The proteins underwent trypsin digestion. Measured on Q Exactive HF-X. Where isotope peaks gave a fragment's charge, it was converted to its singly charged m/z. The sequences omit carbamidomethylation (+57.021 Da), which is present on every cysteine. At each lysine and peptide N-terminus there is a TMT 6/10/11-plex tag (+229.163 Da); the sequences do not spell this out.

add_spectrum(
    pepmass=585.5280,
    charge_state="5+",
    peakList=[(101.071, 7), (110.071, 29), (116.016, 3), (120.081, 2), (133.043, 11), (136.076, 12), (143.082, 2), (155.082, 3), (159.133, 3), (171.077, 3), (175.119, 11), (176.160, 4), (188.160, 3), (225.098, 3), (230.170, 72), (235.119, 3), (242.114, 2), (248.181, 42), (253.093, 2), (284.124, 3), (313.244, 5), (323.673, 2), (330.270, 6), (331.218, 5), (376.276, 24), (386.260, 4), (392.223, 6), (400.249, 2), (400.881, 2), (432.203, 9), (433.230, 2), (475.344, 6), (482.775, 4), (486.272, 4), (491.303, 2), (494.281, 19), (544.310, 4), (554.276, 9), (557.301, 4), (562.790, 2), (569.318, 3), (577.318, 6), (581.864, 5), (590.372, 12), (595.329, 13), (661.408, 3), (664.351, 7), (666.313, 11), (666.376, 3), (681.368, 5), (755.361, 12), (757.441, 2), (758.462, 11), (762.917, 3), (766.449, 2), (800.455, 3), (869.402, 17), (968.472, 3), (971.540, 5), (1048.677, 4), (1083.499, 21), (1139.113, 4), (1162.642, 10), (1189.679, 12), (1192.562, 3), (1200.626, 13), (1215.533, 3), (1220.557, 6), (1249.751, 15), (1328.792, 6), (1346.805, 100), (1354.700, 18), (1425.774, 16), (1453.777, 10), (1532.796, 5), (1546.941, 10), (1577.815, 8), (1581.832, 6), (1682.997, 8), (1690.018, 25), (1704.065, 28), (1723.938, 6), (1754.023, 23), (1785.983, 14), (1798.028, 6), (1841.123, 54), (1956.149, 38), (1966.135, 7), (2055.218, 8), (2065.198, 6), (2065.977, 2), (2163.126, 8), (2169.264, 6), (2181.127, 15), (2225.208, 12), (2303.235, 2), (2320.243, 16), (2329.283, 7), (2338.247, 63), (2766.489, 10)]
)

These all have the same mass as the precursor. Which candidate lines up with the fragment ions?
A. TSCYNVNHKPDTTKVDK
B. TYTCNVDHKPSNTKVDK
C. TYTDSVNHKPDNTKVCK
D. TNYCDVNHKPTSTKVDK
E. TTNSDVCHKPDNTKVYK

Answer: B
Matches (b and y ions) = 5 for A, 22 for B, 5 for C, 5 for D and 3 for E.

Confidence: 99%
Annotated peaks:
mz,ion
376.276,y1
491.303,y2
590.372,y3
1048.677,y5
581.864,y6²⁺
1249.751,y7
1346.805,y8
1704.065,y9
1841.123,y10
1956.149,y11
2055.218,y12
2169.264,y13
2329.283,y14
331.218,b1
494.281,b2
595.329,b3
755.361,b4
869.402,b5
968.472,b6
1083.499,b7
1220.557,b8
1577.815,b9
1328.792,y8-H2O
577.318,b3-H2O
1192.562,a8
225.098,internal DH-CO
253.093,internal DH
757.441,internal PSNTK
110.071,immonium H
133.043,immonium C(cam)
136.076,immonium Y
230.170,tag ion